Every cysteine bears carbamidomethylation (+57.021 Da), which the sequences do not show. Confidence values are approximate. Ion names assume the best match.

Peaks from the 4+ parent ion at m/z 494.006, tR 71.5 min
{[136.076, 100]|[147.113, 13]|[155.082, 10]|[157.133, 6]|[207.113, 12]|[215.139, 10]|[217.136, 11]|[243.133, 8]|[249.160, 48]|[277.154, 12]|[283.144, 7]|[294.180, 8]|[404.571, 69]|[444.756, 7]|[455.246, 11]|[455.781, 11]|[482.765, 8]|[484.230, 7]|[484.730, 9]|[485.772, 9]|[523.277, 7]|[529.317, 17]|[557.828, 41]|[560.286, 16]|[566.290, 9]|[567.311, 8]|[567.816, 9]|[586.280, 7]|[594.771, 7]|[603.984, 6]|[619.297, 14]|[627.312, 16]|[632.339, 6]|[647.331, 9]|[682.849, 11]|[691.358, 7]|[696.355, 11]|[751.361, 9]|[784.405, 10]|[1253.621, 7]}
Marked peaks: 136.076 = imm Y, 147.113 = y1, 215.139 = internal LE-CO, 243.133 = internal LE, 249.160 = a2, 277.154 = b2, 482.765 = b8^2, 523.277 = y13^3, 566.290 = y14^3, 567.311 = y4, 603.984 = y15^3, 627.312 = y10^2, 682.849 = y11-NH3^2, 691.358 = y11^2, 696.355 = y5, 784.405 = y13^2, 1253.621 = y10
Candidate peptides: {"YLESVKPFANQEEYKK": "very strong, 99%"}
Formula: C91H137N21O28
Monoisotopic mass: 1971.9942 Da
Matched intensity: 48%
Bonds covered: 9 of 15
Protein match: Peroxisomal carnitine O-octanoyltransferase (CROT, Q9UKG9)
Location: 35-50

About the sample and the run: Origin (species): Homo sapiens. Fragmentation mode: HCD.